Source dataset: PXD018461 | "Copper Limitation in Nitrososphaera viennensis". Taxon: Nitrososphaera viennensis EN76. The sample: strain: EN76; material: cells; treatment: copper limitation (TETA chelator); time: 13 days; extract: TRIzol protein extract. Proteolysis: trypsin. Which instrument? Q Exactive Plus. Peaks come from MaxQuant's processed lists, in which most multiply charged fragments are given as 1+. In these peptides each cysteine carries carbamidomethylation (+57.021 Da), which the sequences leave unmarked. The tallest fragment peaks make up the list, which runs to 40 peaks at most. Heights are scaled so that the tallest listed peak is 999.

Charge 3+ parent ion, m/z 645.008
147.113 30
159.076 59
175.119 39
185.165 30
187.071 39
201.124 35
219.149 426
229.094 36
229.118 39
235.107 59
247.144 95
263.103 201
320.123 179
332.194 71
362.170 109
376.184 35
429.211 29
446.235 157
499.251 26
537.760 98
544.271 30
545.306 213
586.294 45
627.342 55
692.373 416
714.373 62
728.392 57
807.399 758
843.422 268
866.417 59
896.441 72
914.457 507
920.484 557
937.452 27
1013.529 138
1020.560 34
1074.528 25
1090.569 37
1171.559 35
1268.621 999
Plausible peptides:
* DATKGLGAEAVIDFVNNAK (very strong)
Matched intensity: 71% | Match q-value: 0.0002 | From protein: NAD-dependent alcohol dehydrogenase (adh2, A0A060HK42) | Residues the ladder does not order: D1-A2, T3-A8, N17-A18
Matched peaks: 147.113 y1, 159.076 a2, 187.071 b2, 201.124 y2-NH3, 219.149 int. FV-CO, 229.094 int. NN, 229.118 int. ID, 235.107 int. DF-CO, 247.144 int. FV, 263.103 int. DF, 332.194 y3, 362.170 int. DFV, 376.184 int. IDF, 429.211 y4-NH3, 446.235 y4, 545.306 y5, 692.373 y6, 714.373 b8, 807.399 y7, 843.422 b9, 896.441 b10-H2O, 914.457 b10, 920.484 y8, 1013.529 b11